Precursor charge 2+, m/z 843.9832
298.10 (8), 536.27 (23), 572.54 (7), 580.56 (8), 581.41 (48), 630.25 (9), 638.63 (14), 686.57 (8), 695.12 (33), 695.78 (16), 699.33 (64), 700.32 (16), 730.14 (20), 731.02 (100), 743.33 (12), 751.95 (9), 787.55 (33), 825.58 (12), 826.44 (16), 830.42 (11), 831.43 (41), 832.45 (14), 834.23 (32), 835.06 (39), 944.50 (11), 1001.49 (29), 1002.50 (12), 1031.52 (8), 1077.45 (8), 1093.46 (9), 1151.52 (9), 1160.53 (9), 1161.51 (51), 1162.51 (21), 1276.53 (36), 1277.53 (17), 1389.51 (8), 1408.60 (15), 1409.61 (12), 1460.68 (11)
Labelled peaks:
536.27 → y4
699.33 → y5 +Y
831.43 → y6 +K[Label:2H(4)]
944.50 → y7 +L
1001.49 → y8 +G
1161.51 → y9 +C[Carbamidomethyl]
581.41 → y9 2+
1276.53 → y10 +D
638.63 → y10 2+
1389.51 → y11 +L
695.12 → y11 2+
1460.68 → y12 +A
731.02 → y12 2+
787.55 → y13 2+ +L
298.10 → b3 +ILA
743.33 → b7
1151.52 → b10 +LK[Label:2H(4)]Y
686.57 → y11-H2O 2+
835.06 → prec-H2O 2+
700.32 → y5 13C
832.45 → y6 13C
1002.50 → y8 13C
1162.51 → y9 13C
1277.53 → y10 13C
First choice: ILALDC[Carbamidomethyl]GLK[Label:2H(4)]YNQIR[Label:13C(6)]
ID confidence: 99%
Precursor error: -0.8 ppm | Share of listed intensity explained: 77% | Bond coverage: 10 of 13 | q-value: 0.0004 | Protein: Multifunctional protein CAD (CAD, P27708) | Residues: 178-191 | Protein's organism: Homo sapiens | Observed mass: 1685.952 Da

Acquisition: The sample was obtained from Homo sapiens. Sample conditions: strain: 293T; material: cell lysate; extract: streptavidin affinity purification. Proteolysis: trypsin. Acquisition instrument: LTQ Orbitrap Velos. Fragment m/z values are accurate only to about 0.5.